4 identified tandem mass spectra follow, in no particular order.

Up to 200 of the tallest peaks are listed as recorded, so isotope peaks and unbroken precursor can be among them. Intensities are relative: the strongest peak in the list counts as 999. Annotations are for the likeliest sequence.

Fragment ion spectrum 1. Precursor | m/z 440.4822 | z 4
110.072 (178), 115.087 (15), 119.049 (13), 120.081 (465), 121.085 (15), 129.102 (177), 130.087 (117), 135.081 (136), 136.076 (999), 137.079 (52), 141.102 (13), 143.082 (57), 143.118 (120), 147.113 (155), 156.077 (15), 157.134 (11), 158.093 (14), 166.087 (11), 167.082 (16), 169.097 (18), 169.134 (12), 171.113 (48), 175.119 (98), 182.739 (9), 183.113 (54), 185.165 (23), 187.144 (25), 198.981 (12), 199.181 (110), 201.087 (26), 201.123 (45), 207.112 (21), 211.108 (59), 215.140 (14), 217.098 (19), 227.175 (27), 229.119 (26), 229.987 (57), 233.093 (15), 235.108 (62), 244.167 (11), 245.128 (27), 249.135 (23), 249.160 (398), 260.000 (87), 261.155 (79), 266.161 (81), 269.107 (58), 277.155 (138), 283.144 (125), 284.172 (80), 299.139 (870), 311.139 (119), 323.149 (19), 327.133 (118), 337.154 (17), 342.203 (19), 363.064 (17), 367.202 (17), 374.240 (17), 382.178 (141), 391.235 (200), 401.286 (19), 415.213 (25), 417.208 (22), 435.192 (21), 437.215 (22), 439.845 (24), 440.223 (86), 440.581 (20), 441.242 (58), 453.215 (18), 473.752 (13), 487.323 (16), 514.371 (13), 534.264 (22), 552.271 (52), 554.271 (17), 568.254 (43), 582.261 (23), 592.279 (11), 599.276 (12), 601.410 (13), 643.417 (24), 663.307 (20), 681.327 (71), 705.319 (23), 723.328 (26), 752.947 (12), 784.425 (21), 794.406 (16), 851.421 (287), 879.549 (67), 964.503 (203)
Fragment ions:
ion	m/z
H immonium	110.072
internal AA-CO	115.087
F immonium	120.081
F immonium 13C	121.085
y1-H2O	129.102
y1-NH3	130.087
Y immonium	136.076
Y immonium 13C	137.079
internal AA	143.082
internal LG-CO	143.118
y1	147.113
internal LG	171.113
internal IL-CO	199.181
internal AE	201.087
internal EV-CO	201.123
internal YA-CO	207.112
internal EV-H2O	211.108
internal IL	227.175
internal EV	229.119
internal YA	235.108
y2-H2O	266.161
internal HM	269.107
a2	283.144
y2	284.172
b2	311.139
internal EVI	342.203
b3	382.178
y3	415.213
y7-H2O²⁺	417.208
internal GLEH	437.215
b4	453.215
y8-H2O²⁺	473.752
y4-H2O	534.264
y4	552.271
b5	582.261
b6-H2O	663.307
b6	681.327
b7	794.406
y7	851.421
b9	964.503
Candidate sequences:
  FYAAEVILGLEHMHK with an M+1 precursor (near certain)
Theoretical neutral mass: 1756.8971 Da
Measured neutral mass: 1757.900 Da (M+1 peak)

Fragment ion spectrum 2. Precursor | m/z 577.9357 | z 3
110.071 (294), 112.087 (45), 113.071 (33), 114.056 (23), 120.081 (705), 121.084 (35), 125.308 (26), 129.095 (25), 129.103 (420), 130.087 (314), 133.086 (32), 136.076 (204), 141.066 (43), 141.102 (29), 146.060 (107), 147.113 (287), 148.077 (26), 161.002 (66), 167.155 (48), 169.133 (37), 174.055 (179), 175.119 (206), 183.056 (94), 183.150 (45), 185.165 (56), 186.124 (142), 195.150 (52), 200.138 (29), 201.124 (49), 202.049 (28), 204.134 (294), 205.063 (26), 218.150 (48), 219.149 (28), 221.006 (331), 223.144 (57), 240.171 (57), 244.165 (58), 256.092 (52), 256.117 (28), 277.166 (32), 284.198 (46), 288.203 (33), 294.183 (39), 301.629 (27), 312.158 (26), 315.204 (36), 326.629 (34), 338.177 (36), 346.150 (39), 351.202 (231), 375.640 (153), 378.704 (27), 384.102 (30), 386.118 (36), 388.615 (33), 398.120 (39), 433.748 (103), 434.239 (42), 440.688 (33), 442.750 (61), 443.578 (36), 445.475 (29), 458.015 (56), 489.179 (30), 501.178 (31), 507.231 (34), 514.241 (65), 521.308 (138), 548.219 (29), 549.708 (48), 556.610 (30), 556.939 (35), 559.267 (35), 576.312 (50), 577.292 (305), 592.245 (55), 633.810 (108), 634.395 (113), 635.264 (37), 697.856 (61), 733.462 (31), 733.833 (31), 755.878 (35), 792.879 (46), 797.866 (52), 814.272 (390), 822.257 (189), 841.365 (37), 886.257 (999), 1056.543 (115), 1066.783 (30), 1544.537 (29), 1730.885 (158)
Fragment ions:
ion	m/z
F immonium	120.081
F immonium 13C	121.084
y1-H2O	129.103
y1-NH3	130.087
b2-CH4SO	141.066
y1	147.113
y2-H2O	186.124
y2	204.134
b2	205.063
b3-CH4SO	256.092
internal IGL	284.198
y3	351.202
y5	521.308
y11-H2O²⁺	576.312
y6	634.395
y13-H2O²⁺	697.856
y7	733.462
y15²⁺	792.879
b8-CH4SO	822.257
b8	886.257
y10	1056.543
Candidate sequences:
  M[+15.9949]GDENIGDIVIGLFGK and a calcium ion in place of two protons (+37.947 Da), position not fixed by the fragments (very likely)
Source protein: Peptidyl-prolyl cis-trans isomerase (LOC118266399, A0A2H1VPI2)
Measured neutral mass: 1730.785 Da

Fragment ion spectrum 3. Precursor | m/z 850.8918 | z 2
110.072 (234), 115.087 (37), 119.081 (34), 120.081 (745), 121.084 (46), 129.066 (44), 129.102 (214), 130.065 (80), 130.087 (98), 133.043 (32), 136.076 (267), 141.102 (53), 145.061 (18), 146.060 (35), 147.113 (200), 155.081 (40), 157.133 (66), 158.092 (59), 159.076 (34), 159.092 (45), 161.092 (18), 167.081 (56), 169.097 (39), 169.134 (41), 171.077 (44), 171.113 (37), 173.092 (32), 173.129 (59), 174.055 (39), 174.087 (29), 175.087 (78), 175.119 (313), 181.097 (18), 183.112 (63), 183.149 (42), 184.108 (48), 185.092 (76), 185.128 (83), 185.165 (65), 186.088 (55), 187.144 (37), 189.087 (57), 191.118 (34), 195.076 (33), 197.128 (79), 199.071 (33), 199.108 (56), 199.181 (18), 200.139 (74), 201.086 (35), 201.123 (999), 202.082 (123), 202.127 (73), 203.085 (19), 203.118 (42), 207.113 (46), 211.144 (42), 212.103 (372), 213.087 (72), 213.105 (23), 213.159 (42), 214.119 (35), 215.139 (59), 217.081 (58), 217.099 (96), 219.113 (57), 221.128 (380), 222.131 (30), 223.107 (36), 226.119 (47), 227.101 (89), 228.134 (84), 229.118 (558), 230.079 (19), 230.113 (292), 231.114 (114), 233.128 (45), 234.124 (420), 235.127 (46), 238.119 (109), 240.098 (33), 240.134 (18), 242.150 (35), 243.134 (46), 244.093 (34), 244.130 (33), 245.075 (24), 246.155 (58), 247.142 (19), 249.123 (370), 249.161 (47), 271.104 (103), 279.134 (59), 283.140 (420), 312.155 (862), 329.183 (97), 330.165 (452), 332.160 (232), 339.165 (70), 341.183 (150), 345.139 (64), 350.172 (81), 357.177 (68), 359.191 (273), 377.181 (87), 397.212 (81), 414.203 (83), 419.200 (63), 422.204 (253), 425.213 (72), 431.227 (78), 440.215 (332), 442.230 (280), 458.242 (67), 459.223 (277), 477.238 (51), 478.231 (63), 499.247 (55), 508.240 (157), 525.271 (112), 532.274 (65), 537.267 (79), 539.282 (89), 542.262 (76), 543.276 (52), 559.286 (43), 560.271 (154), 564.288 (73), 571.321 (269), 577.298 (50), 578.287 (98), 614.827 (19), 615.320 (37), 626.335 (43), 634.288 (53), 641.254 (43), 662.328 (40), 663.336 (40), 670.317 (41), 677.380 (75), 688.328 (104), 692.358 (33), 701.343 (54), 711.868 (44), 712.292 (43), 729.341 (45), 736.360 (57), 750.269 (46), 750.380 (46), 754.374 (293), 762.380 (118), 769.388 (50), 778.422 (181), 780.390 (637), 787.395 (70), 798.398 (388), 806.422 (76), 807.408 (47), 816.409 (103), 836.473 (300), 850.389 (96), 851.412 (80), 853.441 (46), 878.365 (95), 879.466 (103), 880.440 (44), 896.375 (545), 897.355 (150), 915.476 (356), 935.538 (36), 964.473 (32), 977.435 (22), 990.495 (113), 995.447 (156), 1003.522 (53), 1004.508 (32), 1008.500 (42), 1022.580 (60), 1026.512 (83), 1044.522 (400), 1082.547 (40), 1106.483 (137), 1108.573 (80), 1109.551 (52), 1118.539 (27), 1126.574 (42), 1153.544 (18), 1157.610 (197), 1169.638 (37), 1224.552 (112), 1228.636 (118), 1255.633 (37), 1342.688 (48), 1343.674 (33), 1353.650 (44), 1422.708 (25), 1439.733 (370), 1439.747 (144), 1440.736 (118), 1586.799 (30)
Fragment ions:
ion	m/z
F immonium	120.081
F immonium 13C	121.084
y1-H2O	129.102
y1-NH3	130.087
y1	147.113
a2	201.123
a2 13C	202.127
b2	229.118
y2-H2O	244.130
b3-H2O	312.155
internal TQV	329.183
b3	330.165
internal TFT-H2O	332.160
y3-H2O	341.183
internal TFT	350.172
internal PSAT	357.177
y3	359.191
internal FTQ	377.181
y4-H3PO4	442.230
b4-H2O	459.223
b4	477.238
internal TFTQ	478.231
y5-H3PO4	543.276
b5-H2O	560.271
b5	578.287
y5	641.254
b6-H2O	688.328
y7-H3PO4	701.343
y6	712.292
b7-H2O	787.395
y8-H3PO4	798.398
y8-H2O	878.365
y8	896.375
y9-H2O	977.435
y9	995.447
y10-NH3	1106.483
y11-H3PO4	1126.574
y11	1224.552
Candidate sequences:
  DITFTQVPSATT[+79.9663]PDK (very likely)
Theoretical neutral mass: 1699.7706 Da
Measured neutral mass: 1699.769 Da

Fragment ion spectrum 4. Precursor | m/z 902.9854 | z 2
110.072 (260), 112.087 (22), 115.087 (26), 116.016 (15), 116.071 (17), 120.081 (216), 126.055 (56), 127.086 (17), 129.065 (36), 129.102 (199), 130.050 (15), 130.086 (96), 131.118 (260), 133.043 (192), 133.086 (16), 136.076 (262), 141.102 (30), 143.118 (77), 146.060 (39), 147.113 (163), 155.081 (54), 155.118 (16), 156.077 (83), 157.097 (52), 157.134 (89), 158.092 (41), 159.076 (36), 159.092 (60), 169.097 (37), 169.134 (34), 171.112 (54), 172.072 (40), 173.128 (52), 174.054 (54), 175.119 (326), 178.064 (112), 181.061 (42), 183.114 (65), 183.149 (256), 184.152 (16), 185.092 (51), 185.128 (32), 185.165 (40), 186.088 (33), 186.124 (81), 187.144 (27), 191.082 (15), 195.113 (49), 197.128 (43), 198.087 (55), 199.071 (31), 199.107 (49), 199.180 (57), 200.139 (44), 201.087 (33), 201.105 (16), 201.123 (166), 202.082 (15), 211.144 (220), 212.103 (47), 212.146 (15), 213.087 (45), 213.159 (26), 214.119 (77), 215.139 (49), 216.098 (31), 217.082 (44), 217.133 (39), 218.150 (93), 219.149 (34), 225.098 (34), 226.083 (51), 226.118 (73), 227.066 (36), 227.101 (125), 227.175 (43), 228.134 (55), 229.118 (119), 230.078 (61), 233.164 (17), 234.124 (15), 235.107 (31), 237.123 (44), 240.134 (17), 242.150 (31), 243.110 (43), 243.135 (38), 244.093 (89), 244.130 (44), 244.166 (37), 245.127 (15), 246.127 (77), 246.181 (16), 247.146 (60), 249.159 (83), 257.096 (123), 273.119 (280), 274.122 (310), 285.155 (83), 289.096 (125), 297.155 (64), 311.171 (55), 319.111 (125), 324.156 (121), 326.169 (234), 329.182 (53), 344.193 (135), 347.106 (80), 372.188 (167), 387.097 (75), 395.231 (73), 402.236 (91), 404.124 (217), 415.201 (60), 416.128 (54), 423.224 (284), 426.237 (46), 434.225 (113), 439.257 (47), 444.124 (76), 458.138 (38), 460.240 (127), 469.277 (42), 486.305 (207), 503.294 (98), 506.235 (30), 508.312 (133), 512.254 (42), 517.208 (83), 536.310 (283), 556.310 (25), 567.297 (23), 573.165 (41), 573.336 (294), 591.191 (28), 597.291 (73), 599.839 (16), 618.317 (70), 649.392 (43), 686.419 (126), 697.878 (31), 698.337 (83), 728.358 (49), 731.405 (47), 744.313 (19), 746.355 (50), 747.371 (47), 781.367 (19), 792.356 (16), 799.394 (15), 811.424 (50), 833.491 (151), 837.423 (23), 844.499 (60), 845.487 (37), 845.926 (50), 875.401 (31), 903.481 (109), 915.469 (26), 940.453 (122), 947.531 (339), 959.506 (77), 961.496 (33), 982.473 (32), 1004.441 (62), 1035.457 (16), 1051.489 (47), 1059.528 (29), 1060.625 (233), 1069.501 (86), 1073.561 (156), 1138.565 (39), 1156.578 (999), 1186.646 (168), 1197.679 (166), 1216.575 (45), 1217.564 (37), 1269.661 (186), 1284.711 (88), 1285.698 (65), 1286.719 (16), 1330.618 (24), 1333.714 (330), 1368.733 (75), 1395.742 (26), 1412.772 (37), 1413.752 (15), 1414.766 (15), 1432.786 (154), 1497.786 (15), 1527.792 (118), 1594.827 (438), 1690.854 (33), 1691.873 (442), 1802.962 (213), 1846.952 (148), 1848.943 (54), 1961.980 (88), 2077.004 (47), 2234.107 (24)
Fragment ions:
ion	m/z
R-NH3 immonium	112.087
F immonium	120.081
y1-NH3	158.092
b2	159.076
y1	175.119
a3	245.127
b3	273.119
a4	344.193
b4	372.188
y4	503.294
b6	618.317
b7	731.405
y8	959.506
b10	1073.561
b11	1186.646
y11	1333.714
y12-H2O	1414.766
y12	1432.786
Candidate sequences:
  TGNVVFLNDILDEAKR with an M+1 precursor (very likely)
Theoretical neutral mass: 1802.9527 Da
Measured neutral mass: 1803.956 Da (M+1 peak)

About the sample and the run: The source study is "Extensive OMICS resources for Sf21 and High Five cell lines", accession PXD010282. Species listed for the study: Spodoptera frugiperda and Trichoplusia ni. The protease here was trypsin. The software merged each recognised isotope cluster into one peak at charge 1.